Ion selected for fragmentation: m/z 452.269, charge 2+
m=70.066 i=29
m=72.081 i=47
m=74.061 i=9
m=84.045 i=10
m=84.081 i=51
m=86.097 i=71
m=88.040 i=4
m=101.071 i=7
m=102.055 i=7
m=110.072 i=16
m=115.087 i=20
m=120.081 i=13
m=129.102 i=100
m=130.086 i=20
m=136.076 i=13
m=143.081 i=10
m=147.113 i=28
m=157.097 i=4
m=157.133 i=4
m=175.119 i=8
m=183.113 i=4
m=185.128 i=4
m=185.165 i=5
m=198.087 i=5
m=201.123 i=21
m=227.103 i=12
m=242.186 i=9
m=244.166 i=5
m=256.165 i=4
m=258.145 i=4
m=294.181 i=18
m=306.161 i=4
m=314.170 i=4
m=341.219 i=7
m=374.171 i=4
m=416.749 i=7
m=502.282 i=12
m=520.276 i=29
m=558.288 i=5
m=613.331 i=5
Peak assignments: 70.066 = immonium P | 84.045 = immonium E-H2O | 84.081 = immonium K-NH3 | 86.097 = immonium L/I | 102.055 = immonium E | 115.087 = a2 | 120.081 = immonium F | 129.102 = y1-H2O | 130.086 = y1-NH3 | 143.081 = b2 | 147.113 = y1 | 256.165 = b3 | 294.181 = y2 | 374.171 = PEF internal | 416.749 = y7²⁺ | 520.276 = y4
Suggested sequence: AALKPEFK
How sure: very high
Elemental formula: C43H70N10O11; Bond coverage: 6 of 7; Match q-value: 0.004

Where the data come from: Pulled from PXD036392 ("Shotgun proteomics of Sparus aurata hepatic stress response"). The biological material was derived from Sparus aurata. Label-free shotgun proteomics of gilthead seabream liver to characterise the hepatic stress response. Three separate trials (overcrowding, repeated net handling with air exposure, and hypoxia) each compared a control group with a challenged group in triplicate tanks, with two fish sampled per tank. Sample details: material: liver; trial: hypoxia; time: 48 h. Enzyme used for proteolysis: trypsin. Source instrument: Q Exactive.